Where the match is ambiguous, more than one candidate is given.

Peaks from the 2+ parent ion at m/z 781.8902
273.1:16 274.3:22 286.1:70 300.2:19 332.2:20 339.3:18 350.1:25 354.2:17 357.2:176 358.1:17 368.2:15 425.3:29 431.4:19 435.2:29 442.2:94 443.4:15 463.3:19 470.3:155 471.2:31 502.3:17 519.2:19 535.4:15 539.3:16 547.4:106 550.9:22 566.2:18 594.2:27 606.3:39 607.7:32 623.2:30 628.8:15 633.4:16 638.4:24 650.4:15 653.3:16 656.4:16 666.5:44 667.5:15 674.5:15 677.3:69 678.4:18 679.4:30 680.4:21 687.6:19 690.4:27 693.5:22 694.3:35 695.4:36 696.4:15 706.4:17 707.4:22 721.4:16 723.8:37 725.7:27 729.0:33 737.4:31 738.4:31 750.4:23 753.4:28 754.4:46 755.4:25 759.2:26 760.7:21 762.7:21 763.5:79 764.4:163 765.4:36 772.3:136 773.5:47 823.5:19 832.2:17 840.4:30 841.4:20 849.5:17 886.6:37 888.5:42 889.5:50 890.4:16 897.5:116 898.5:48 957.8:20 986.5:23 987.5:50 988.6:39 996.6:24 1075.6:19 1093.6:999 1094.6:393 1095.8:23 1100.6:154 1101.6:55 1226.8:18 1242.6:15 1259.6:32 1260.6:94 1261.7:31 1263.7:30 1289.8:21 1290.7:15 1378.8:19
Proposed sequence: AIDGLPVGYASGEDAK
Chance of being right: 0.99
Not ruled out: none
Modified residues: none | Mass error: +2.2 ppm | Explained intensity: 51% | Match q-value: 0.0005 | Precursor neutral mass: 1561.766 Da | Order taken from the database: A1-D3, S11-G12, E13-K16
Annotation:
ion	m/z
y6	606.3
y7	677.3
y8	840.4
y9	897.5
y10	996.6
y11	1093.6
y11++	547.4
y13	1263.7
b4	357.2
b5	470.3
b7	666.5
b9	886.6
b12	1101.6
a5	442.2
a7	638.4
b4 isotope	358.1
b5 isotope	471.2
b7 isotope	667.5
y7 isotope	678.4
y8 isotope	841.4
y9 isotope	898.5
y11 isotope	1094.6

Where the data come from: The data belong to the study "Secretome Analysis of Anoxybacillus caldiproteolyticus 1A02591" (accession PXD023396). Sample from Thermaerobacillus caldiproteolyticus. Sample conditions: strain: 1A02591; material: culture supernatant (secretome); medium: casein medium (0.3% casein, 0.2% yeast extract, artificial seawater, pH 7.5); time: 12 h growth at 55°C; extract: TCA/acetone precipitated proteins, trypsin digest; genome: JAEILW000000000. The peptides result from digestion with trypsin. Data were collected with CID fragmentation on LTQ Orbitrap Elite. Fragment m/z values are accurate only to about 0.5.